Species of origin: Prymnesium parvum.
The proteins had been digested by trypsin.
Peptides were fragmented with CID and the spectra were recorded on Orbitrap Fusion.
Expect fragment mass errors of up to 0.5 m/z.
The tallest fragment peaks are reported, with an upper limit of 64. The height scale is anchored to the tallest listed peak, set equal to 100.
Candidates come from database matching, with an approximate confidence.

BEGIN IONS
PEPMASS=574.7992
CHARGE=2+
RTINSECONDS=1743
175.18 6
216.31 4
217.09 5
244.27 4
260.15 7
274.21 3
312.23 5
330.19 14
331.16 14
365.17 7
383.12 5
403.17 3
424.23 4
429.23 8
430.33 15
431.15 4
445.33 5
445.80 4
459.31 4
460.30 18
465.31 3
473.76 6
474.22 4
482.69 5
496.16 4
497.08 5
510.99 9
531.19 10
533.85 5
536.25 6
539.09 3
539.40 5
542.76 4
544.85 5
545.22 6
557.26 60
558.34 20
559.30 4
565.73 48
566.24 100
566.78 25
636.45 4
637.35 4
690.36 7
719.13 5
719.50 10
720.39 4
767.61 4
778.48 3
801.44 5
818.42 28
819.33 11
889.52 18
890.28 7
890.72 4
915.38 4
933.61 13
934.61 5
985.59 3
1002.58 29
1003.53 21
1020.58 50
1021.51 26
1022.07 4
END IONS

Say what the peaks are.
260.15 → y2
430.33 → y4
690.36 → y6
933.61 → y8
1020.58 → y9
510.99 → y9++
216.31 → b2
459.31 → b4
719.50 → b6
889.52 → b8
1002.58 → b9
985.59 → b9-NH3
331.16 → b3 or y3
818.42 → b7 or y7
566.24 → precursor-H2O++
720.39 → b6 isotope
934.61 → y8 isotope
1003.53 → b9 isotope
1021.51 → y9 isotope

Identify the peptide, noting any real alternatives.
1) KSDQMEVAIK [0.99]